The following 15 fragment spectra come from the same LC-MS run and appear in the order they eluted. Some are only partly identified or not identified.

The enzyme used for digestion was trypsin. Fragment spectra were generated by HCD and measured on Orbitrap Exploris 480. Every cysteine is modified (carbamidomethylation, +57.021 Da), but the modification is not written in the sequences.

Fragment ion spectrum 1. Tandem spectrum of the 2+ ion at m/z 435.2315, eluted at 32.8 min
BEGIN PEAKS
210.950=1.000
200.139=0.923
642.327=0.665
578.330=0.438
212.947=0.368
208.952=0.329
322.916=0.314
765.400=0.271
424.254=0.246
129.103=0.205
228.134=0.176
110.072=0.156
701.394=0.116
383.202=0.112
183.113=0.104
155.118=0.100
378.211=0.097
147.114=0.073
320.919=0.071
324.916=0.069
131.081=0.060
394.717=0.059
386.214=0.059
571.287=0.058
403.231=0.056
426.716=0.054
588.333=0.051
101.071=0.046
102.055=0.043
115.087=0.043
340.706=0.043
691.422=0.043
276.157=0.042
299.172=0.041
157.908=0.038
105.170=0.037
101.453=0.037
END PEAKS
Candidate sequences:
- LNANYFK, 15%
- INANYFK, 15%
Precursor neutral mass: 868.448 Da
Peaks accounted for for the leading candidate:
- y1-H2O, 129.103
- y1, 147.114
- a2, 200.139
- b2, 228.134
- b3, 299.172
- prec-NH3++, 426.716
- y4, 571.287
- y5, 642.327

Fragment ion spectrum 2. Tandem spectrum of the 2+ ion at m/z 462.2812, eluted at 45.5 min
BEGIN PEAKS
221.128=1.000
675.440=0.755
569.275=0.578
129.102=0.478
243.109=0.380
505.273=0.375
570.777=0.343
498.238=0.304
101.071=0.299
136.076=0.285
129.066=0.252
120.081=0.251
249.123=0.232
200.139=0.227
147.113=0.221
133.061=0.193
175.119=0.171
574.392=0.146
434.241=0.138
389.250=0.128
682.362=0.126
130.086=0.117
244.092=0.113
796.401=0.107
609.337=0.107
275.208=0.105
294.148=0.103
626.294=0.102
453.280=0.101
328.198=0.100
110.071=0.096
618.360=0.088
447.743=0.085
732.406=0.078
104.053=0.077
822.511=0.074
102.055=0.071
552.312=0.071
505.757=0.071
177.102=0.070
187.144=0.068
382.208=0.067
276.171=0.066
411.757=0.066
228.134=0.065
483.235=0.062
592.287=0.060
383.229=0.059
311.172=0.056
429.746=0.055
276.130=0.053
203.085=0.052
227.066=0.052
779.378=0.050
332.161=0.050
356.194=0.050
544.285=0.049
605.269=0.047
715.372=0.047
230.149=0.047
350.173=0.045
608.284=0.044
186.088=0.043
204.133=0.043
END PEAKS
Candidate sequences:
- TFTISVKK, 75%
Precursor neutral mass: 922.548 Da
Peaks accounted for:
- immonium F, 120.081
- y1-H2O, 129.102
- y1-NH3, 130.086
- y1, 147.113
- a2, 221.128
- b2, 249.123
- y2, 275.208
- b3-H2O, 332.161
- b3, 350.173
- y7++, 411.757
- prec-H2O++, 453.280
- y5, 574.392
- y6, 675.440
- y7, 822.511
Probable co-eluting peptide: GANIAGFM[Oxidation]K, 2+, precursor 462.73. Ions: b2 129.066, b3 243.109, y2 294.148, b4 356.194, y4 498.238, y5 569.275, y6 682.362, y7 796.401

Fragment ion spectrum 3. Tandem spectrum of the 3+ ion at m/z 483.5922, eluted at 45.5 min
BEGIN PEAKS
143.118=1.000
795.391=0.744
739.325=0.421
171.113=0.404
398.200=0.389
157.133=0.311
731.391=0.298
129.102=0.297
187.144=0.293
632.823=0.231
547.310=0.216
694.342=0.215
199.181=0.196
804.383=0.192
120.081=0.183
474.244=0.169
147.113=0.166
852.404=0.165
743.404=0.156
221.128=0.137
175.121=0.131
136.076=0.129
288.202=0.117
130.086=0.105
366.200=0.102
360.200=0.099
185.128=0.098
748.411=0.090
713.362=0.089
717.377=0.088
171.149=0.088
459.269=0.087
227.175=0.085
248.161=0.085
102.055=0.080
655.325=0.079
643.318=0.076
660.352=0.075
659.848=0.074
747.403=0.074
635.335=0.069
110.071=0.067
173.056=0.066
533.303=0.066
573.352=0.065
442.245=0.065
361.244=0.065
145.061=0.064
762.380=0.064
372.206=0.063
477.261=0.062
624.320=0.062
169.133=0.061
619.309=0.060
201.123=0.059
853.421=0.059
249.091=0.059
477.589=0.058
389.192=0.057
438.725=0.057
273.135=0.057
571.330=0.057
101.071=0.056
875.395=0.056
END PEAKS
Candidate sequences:
- ALSTTEVKTDIDR, 60%
Precursor neutral mass: 1447.755 Da
Peaks accounted for:
- immonium E, 102.055
- a2, 157.133
- y1, 175.121
- b2, 185.128
- prec-H2O+++, 477.589
- y5, 619.309
- y11-NH3++, 624.320
- y11++, 632.823
- y6, 747.403
Probable co-eluting peptide: AVTM[Oxidation]ADITK, 2+, precursor 483.25. Ions: y1 147.113, b2 171.113, y2 248.161, y3 361.244, y5 547.310, y6 694.342, y7 795.391

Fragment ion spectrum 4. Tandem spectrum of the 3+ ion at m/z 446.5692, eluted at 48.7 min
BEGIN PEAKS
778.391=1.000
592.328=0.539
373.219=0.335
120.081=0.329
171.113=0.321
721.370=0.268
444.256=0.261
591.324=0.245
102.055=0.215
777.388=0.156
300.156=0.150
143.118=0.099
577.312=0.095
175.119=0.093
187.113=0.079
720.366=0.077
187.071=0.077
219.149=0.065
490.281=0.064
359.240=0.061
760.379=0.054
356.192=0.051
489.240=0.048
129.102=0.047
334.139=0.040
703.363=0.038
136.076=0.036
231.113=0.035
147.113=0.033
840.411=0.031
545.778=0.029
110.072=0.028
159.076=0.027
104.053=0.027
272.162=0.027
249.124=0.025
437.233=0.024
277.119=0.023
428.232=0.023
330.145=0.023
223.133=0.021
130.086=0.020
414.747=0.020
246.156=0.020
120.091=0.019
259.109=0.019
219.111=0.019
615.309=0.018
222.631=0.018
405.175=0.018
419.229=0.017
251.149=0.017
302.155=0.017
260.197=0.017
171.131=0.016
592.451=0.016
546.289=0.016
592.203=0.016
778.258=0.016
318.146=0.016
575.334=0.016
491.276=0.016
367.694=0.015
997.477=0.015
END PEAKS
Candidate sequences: no confident match
Precursor neutral mass: 1336.686 Da

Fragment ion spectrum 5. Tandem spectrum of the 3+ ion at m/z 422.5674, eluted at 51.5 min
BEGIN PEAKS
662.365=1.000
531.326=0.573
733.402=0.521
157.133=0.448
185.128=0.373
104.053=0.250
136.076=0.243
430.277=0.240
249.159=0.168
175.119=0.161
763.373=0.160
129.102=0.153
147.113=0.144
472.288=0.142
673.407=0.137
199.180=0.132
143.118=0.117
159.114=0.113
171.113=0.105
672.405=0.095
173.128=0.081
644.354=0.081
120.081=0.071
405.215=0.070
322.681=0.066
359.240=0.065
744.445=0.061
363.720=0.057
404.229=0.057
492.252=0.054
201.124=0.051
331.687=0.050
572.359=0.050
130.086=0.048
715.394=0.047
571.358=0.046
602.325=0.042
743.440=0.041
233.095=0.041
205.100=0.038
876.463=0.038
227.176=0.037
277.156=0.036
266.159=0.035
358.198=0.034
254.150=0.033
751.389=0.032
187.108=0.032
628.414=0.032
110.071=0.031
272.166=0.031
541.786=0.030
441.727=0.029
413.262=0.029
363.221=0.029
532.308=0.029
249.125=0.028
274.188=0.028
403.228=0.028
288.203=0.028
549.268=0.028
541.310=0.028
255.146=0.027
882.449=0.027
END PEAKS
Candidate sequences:
- TVATRSM[Oxidation]VTGVK, 45%
- LLYITSGHYAK, 10%
Precursor neutral mass: 1264.680 Da
Peaks accounted for for the leading candidate:
- immonium M, 104.053
- y1-H2O, 129.102
- y1-NH3, 130.086
- y1, 147.113
- a2, 173.128
- b2, 201.124
- b3-H2O, 254.150
- b3, 272.166
- b7, 763.373
- y8-NH3, 876.463

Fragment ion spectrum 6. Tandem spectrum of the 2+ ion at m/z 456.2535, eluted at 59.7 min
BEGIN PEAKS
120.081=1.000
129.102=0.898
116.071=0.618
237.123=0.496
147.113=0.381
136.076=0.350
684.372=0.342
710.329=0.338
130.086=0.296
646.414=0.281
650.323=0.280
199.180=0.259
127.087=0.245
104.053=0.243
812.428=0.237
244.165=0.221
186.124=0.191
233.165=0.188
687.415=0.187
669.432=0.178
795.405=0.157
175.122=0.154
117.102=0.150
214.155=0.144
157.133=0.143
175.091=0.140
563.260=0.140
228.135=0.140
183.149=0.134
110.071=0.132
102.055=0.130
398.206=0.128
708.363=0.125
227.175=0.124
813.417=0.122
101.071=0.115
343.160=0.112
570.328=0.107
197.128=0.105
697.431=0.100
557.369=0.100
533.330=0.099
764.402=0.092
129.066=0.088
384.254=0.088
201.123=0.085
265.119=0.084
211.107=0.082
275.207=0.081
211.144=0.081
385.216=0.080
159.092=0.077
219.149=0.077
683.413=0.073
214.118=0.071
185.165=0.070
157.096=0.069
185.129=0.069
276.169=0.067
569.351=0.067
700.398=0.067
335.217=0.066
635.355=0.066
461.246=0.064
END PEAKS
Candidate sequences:
- VQDFFKK, 80%
Precursor neutral mass: 910.492 Da
Peaks accounted for:
- immonium Q, 101.071
- immonium F, 120.081
- y1-H2O, 129.102
- y1-NH3, 130.086
- y1, 147.113
- b2-NH3, 211.107
- b2, 228.135
- y2, 275.207
- b3, 343.160
- y6-NH3++, 398.206
- y4, 569.351
- y5, 684.372
- y6-NH3, 795.405
- y6, 812.428

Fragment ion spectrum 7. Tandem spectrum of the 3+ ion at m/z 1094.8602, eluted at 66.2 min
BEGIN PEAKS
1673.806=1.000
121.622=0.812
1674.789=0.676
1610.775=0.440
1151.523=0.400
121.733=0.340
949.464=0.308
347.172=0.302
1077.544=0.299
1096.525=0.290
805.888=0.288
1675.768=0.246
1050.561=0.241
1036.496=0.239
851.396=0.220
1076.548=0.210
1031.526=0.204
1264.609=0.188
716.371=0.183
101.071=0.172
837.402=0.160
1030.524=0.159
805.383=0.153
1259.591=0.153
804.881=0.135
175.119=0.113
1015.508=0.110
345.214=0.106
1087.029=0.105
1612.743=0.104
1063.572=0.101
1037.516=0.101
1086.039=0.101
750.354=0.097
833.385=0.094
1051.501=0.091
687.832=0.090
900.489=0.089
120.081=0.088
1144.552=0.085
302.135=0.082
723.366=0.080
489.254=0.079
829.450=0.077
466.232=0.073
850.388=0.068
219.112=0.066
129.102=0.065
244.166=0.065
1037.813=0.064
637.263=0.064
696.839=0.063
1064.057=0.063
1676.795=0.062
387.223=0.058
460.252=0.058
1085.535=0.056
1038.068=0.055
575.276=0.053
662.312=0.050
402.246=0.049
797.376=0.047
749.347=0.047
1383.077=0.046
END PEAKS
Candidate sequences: not identified
Precursor neutral mass: 3281.559 Da

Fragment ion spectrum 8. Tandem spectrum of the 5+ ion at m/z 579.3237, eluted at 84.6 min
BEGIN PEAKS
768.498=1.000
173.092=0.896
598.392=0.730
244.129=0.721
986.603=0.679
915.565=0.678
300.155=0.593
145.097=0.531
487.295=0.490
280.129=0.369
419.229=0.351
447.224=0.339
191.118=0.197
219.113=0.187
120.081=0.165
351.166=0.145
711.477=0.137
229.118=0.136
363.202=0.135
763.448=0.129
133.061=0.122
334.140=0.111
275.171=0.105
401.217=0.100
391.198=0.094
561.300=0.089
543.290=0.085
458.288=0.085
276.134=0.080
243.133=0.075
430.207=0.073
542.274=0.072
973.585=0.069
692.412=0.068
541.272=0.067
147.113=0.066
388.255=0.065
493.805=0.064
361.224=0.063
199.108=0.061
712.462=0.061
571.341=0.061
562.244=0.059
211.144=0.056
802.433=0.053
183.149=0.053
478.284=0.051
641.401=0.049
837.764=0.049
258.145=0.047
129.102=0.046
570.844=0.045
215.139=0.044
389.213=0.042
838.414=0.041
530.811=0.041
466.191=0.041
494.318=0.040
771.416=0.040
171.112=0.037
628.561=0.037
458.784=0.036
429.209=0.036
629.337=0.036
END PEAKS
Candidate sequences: no peptide assigned
Precursor neutral mass: 2891.582 Da
Some peaks fit a peptide that may have been co-isolated: TAAFGLPLIQK, 2+, precursor 579.85. Ions: y1 147.113, b2 173.092, b3 244.129, y2 275.171, y3 388.255, b4 391.198, b6 561.300, y5 598.392, y6 711.477, y7 768.498, y8 915.565, y9 986.603

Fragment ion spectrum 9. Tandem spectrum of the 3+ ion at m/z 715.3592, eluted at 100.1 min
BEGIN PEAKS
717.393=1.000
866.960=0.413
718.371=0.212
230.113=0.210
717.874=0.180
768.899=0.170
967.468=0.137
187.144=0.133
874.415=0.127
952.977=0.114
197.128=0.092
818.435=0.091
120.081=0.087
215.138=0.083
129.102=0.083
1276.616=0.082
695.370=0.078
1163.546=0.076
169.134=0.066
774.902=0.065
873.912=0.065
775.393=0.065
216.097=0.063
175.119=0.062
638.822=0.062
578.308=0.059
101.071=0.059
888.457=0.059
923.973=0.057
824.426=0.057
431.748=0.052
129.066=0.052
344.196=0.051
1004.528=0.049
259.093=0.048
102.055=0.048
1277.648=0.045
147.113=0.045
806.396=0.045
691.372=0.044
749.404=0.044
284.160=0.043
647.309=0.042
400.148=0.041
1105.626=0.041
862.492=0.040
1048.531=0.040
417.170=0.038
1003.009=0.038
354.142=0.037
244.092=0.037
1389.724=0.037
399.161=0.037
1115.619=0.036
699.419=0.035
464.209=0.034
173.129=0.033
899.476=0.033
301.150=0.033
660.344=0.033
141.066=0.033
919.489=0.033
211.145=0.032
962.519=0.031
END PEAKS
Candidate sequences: not identified
Precursor neutral mass: 2143.056 Da

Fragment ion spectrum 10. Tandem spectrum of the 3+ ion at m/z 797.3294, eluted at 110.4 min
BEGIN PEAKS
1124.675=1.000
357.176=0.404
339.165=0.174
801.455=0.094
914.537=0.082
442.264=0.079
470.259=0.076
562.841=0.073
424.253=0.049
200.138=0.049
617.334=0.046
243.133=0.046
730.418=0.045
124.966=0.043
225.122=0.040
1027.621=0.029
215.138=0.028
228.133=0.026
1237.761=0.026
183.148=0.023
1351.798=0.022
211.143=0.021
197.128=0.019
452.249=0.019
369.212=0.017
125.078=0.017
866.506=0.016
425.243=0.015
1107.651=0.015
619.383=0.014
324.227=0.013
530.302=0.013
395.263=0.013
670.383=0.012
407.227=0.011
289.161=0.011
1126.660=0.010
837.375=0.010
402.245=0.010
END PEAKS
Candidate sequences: unidentified
Precursor neutral mass: 2388.966 Da
Some peaks fit a peptide that may have been co-isolated: ELNIPIIALSQLNR, 2+, precursor 797.47. Ions: b2 243.133, y2 289.161, b3 357.176, y3 402.245, b4 470.259, y4 530.302, y5 617.334, y6 730.418, y7 801.455, y8 914.537, y9 1027.621, y10 1124.675, y11 1237.761, y12 1351.798

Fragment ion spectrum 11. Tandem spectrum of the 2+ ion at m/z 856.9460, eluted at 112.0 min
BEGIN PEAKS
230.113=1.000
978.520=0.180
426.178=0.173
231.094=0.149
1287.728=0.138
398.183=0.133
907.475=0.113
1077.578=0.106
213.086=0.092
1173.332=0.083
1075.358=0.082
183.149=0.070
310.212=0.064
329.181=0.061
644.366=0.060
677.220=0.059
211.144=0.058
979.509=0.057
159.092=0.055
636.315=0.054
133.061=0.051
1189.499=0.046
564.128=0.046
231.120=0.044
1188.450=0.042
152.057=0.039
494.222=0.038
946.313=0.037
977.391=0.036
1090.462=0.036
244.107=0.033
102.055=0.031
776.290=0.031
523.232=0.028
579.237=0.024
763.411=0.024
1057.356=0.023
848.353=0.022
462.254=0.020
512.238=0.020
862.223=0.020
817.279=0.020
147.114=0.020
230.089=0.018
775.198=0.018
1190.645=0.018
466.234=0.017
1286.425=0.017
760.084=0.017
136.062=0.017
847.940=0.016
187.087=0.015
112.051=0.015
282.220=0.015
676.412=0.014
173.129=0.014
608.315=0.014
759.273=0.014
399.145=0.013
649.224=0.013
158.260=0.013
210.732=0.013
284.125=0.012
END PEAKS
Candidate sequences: none found
Precursor neutral mass: 1711.877 Da

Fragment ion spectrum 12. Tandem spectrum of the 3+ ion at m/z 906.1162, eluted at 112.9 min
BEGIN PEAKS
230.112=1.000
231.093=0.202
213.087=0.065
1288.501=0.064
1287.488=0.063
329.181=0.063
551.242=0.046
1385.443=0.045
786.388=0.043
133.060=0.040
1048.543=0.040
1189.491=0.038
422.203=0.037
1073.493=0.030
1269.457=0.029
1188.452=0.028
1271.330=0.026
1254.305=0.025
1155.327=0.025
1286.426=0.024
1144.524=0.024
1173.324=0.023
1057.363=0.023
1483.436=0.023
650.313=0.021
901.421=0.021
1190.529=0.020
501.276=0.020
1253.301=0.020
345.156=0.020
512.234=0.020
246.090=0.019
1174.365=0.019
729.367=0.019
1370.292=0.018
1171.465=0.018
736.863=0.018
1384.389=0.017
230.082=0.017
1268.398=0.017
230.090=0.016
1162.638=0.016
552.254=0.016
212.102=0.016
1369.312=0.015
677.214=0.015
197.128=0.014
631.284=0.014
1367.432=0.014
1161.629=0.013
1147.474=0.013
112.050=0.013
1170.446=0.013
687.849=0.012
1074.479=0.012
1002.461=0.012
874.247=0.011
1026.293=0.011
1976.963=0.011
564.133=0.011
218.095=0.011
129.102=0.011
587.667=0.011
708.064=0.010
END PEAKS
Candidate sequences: no peptide assigned
Precursor neutral mass: 2715.327 Da

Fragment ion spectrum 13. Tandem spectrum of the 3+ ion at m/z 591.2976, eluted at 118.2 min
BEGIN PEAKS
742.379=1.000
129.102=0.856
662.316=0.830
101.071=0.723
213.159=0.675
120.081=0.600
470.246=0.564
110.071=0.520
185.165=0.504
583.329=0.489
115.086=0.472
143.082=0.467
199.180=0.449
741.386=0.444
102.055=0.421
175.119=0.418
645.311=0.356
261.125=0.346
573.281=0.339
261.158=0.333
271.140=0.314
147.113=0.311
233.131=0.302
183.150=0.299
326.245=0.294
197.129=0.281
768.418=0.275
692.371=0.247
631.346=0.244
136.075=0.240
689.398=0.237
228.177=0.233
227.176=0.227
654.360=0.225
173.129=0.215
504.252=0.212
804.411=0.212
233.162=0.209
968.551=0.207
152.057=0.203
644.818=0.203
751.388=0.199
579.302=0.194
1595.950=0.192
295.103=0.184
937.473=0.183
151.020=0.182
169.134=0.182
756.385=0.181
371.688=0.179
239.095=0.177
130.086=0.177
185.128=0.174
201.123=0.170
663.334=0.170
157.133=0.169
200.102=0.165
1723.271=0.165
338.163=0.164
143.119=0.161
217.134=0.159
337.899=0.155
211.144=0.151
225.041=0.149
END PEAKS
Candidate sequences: no reliable match
Precursor neutral mass: 1770.871 Da

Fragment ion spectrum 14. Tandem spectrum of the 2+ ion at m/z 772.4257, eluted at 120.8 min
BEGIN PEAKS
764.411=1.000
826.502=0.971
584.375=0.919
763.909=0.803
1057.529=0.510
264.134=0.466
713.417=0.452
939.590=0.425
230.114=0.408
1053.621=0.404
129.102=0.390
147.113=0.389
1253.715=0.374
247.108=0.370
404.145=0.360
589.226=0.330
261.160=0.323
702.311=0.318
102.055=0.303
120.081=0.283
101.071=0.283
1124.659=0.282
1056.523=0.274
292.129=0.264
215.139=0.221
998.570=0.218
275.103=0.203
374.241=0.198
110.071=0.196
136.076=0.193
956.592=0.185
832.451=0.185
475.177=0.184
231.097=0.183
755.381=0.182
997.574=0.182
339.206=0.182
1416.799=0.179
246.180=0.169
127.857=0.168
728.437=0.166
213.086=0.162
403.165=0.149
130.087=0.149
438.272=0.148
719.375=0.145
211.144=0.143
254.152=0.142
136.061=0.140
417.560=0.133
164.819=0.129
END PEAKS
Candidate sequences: not identified
Precursor neutral mass: 1542.837 Da

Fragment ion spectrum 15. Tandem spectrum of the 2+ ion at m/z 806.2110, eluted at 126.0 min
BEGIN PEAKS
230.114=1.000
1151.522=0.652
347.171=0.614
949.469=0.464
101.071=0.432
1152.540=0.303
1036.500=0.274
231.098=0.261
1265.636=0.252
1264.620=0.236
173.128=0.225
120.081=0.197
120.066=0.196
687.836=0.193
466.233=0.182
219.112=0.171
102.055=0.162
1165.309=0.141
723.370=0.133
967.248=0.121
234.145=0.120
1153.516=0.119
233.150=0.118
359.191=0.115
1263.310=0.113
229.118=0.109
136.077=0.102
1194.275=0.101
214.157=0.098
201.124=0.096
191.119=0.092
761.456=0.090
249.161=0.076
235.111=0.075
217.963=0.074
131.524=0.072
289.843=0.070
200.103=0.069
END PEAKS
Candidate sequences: unidentified
Precursor neutral mass: 1610.407 Da
Some peaks fit a peptide that may have been co-isolated: FAQIDSPESGIMTSK, 2+, precursor 805.89. Ions: b2 219.112, y2 234.145, b3 347.171, y4 466.233, y7 723.370, y9 949.469, y10 1036.500, y11 1151.522